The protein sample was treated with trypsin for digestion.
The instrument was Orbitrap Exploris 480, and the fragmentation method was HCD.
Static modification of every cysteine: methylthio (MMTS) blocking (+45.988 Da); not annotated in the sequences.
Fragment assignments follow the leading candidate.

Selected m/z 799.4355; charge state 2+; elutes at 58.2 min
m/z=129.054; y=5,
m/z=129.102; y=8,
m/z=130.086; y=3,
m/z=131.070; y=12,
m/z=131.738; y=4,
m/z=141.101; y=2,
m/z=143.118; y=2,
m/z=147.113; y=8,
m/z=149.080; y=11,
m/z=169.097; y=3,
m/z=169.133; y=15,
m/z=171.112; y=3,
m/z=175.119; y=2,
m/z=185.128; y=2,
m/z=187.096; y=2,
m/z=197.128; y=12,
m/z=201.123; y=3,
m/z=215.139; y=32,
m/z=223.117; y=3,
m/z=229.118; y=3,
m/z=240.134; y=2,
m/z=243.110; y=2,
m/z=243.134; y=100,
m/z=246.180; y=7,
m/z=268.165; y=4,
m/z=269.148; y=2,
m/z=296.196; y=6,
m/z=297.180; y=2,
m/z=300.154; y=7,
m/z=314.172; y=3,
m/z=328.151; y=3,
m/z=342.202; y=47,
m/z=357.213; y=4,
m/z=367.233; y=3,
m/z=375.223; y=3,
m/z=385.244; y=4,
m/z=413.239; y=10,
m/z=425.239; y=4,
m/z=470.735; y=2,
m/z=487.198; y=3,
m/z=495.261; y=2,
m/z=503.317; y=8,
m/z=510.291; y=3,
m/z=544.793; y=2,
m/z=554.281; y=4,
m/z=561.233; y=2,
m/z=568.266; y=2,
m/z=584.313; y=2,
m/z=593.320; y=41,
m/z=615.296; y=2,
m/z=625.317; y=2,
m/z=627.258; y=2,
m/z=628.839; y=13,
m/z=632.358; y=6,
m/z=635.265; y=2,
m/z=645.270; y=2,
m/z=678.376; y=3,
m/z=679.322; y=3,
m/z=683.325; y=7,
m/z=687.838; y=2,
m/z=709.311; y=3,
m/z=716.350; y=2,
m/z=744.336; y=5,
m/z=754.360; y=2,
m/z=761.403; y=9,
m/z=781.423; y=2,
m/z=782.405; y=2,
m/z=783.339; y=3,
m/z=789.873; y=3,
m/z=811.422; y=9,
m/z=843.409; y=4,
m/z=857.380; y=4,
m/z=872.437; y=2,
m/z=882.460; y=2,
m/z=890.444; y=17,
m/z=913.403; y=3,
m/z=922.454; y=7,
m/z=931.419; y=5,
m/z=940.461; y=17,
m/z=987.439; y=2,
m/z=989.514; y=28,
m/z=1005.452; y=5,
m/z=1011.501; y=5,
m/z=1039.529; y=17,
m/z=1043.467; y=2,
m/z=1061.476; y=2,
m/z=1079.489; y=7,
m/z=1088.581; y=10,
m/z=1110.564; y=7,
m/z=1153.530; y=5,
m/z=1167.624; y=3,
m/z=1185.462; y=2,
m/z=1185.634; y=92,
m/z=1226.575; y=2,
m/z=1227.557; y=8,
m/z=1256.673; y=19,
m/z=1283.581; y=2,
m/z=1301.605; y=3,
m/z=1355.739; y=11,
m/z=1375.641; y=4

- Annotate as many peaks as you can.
  147.113 (y1 +K) | 246.180 (y2 +V) | 375.223 (y3 +E) | 503.317 (y4 +K) | 632.358 (y5 +E) | 761.403 (y6 +E) | 890.444 (y7 +E) | 989.514 (y8 +V) | 495.261 (y8^2) | 1088.581 (y9 +V) | 544.793 (y9^2) | 1185.634 (y10 +P) | 593.320 (y10^2) | 1256.673 (y11 +A) | 628.839 (y11^2) | 1355.739 (y12 +V) | 678.376 (y12^2) | 243.134 (b2 +LE) | 342.202 (b3 +V) | 413.239 (b4 +A) | 510.291 (b5 +P) | 129.102 (y1-H2O) | 130.086 (y1-NH3) | 357.213 (y3-H2O) | 872.437 (y7-H2O) | 1167.624 (y10-H2O) | 584.313 (y10-H2O^2) | 215.139 (a2) | 385.244 (a4) | 141.101 (internal AP-CO) | 143.118 (internal VA-CO) | 169.097 (internal AP) | 169.133 (internal PV-CO) | 171.112 (internal VA) | 197.128 (internal PV) | 201.123 (internal EV-CO) | 229.118 (internal EV) | 268.165 (internal VAP) | 296.196 (internal PVV) | 300.154 (internal EVA) | 367.233 (internal VAPV) | 425.239 (internal PVVE) | 554.281 (internal PVVEE) | 683.325 (internal PVVEEE)

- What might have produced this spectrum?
  LEVAPVVEEEKEVK
P(correct): 0.99

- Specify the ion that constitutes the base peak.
  What appears at m/z 243.134 is b2, namely the first 2 residues (LE), charge 1+.

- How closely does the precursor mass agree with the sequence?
  The error is -2.9 ppm relative to the theoretical m/z of 799.4378.